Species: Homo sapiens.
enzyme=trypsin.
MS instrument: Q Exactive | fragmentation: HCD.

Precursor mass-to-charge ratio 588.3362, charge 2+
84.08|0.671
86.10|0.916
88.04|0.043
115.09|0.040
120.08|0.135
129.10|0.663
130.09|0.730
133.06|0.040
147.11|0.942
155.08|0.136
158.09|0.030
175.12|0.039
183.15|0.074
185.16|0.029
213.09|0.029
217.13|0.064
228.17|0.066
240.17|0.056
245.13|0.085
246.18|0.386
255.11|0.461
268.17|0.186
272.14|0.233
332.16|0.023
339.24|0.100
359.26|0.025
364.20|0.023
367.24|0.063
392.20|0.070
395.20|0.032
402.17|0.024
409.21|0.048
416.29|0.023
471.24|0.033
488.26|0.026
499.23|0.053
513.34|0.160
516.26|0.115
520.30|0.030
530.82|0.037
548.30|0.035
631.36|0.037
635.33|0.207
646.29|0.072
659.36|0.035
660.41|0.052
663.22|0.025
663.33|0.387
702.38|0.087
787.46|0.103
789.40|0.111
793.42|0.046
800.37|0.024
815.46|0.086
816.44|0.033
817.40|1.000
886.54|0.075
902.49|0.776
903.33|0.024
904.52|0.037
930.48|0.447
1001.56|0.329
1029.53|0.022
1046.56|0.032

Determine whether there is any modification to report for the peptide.
No.

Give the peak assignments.
imm(K-NH3) 84.08
imm(L/I) 86.10
a1+ 88.04
imm(F) 120.08
y1-H2O+ 129.10
y1-NH3+ 130.09
y1+ 147.11
int(PG) 155.08
int(PF-CO) 217.13
y2-H2O+ 228.17
int(PF) 245.13
y2+ 246.18
b2-NH3+ 255.11
int(PGL) 268.17
b2+ 272.14
b5++ 332.16
y3+ 359.26
int(PGLV) 367.24
int(PFF) 392.20
b7++ 409.21
y4+ 416.29
a4+ 488.26
b4-NH3+ 499.23
y5+ 513.34
b4+ 516.26
y9++ 530.82
int(RPFF) 548.30
a5+ 635.33
b5-NH3+ 646.29
int(PFFPGL) 659.36
y6+ 660.41
b5+ 663.33
a7+ 789.40
b7-NH3+ 800.37
b7+ 817.40
a8+ 902.49
y8+ 904.52
b8+ 930.48

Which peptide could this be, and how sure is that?
DRPFFPGLVK
Reliability: 99%

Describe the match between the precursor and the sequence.
That is an error of +6.8 ppm, since the calculated m/z is 588.3322.

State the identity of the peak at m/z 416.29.
The ion observed at m/z 416.29 is y4+. It represents the last 4 residues (GLVK), charge 1+.

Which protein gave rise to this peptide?
Putative nucleoside diphosphate kinase (NME2P1, O60361), residues 42 to 51 (not unique: other genes encoding it, 1).

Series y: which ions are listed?
y1, y2, y3, y4, y5, y6, y8 and y9.